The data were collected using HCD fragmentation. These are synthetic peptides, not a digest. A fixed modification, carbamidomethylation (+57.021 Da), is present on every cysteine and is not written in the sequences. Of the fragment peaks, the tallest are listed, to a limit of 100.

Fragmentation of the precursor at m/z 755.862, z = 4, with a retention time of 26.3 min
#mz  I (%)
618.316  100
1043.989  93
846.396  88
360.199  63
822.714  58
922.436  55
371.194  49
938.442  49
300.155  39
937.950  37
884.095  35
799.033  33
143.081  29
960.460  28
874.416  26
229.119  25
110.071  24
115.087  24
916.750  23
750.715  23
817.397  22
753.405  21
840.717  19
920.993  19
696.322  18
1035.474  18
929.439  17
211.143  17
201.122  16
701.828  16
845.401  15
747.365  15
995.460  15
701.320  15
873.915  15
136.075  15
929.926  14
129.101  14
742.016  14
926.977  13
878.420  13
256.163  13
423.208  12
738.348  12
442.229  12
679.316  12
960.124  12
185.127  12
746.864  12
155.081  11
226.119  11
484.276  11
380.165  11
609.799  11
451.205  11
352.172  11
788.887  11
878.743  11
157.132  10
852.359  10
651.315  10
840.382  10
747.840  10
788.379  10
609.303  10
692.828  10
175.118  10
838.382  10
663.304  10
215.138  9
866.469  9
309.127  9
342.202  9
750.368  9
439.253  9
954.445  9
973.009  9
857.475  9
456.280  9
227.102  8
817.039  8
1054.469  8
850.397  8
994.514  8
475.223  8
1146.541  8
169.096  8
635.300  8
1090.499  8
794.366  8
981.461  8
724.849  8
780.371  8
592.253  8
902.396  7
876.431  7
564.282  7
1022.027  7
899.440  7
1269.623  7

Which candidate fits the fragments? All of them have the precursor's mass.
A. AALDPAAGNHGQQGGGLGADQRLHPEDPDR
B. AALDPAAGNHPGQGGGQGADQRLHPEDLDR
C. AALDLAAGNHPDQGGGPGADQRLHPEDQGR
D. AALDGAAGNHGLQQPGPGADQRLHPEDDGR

Best fit: C

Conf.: very strong, 99%
Assigned peaks: Imm-H 110.071, a2 115.087, b2 143.081, int. GP 155.081, int. AL-CO 157.132, y1 175.118, int. AL 185.127, int. LD-CO 201.122, int. PGA 226.119, int. PE 227.102, int. LD 229.119, b3 256.163, int. ALD 300.155, int. LDL 342.202, y3 360.199, b4 371.194, int. AGNH 380.165, a5 456.280, y4 475.223, b5 484.276, y10-H2O²⁺ 609.303, y10-NH3²⁺ 609.799, y10²⁺ 618.316, y20³⁺ 696.322, y6 701.320, y21³⁺ 742.016, y14²⁺ 788.379, y14²⁺ iso1 788.887, y23³⁺ 799.033, y24³⁺ 822.714, y7 838.382, y16²⁺ 845.401, y25³⁺ 846.396, y17²⁺ 873.915, y17²⁺ iso1 874.416, y26³⁺ 884.095, y27³⁺ 922.436, y18-NH3²⁺ 929.439, y18²⁺ 937.950, y28³⁺ 960.124, y28³⁺ iso1 960.460, y19²⁺ 995.460, b22²⁺ 1035.474, y20²⁺ 1043.989, b12 1146.541